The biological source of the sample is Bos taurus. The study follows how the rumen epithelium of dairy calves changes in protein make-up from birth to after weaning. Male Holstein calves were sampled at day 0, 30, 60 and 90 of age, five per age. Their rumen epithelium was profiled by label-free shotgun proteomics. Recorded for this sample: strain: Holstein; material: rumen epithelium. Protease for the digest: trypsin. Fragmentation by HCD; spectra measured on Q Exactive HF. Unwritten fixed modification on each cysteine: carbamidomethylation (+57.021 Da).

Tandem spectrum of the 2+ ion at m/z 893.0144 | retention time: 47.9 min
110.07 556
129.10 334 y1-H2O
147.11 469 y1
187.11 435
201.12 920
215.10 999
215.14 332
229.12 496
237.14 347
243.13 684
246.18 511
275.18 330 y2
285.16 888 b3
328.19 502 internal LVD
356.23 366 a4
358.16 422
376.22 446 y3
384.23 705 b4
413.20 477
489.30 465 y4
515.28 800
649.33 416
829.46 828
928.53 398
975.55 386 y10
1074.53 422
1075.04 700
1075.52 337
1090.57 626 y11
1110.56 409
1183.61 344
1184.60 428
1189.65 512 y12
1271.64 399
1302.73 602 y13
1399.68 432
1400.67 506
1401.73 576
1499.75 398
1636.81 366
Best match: GLNVVLVDGTTGAVLTQK 0.99
Modifications: none; Theoretical neutral mass: 1784.0044 Da; Precursor error: +5.5 ppm; Share of listed intensity explained: 32%; Bonds covered: 10 of 17; From protein: FAM3 metabolism regulating signaling molecule D (FAM3D, A0AAA9T3Q8); Residues: 212-229; Taxon: Bos taurus; Neutral mass: 1784.014 Da; Residues the ladder does not order: G1-N3, G9-V14